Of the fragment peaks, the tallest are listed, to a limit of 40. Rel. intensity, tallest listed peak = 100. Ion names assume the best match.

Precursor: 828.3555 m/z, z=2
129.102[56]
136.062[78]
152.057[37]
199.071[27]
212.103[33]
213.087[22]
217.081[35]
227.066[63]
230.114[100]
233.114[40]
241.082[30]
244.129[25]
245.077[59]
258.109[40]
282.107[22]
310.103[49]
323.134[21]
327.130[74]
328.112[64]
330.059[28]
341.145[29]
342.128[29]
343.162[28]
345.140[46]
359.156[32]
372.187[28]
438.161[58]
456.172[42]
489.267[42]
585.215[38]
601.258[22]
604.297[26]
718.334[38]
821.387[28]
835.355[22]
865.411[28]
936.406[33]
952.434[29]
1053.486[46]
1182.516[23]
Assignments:
- 233.114: y2
- 489.267: y4
- 604.297: y5
- 718.334: y6
- 865.411: y7
- 952.434: y8
- 1053.486: y9
- 1182.516: y10
- 245.077: b2
- 343.162: y3-H2O
- 227.066: b2-H2O
- 328.112: b3-H2O
- 456.172: b4-H2O
- 585.215: b5-H2O
- 217.081: a2
- 327.130: internal DTQ-H2O
- 341.145: internal TQE-H2O
- 345.140: internal DTQ
- 359.156: internal TQE
- 372.187: internal DKQ
Proposed sequence: EDTQETSFNDKQDV
Assignment confidence: 0.99
Not ruled out: none
Mods: none
Calculated monoisotopic mass: 1654.6958 Da
Precursor error: +0.4 ppm
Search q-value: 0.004
Source protein: Neutrophilic granule protein (Ngp, O08692)
Species: Mus musculus
Precursor neutral mass: 1654.696 Da
Peptide ends: one end was not made by the enzyme
Order not shown by the fragments: E1-D2, T3-Q4, K11-Q12, D13-V14

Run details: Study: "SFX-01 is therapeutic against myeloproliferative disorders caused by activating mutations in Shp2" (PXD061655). The biological source of the sample is Mus musculus. Sample details: material: CD11b+ myeloid bone marrow cells; genotype: Ptpn11 D61G heterozygous; time: 2 h; medium: serum-free medium; extract: TiO2-enriched phosphopeptides. enzyme=trypsin. The mass spectrometer used for acquisition was Q Exactive.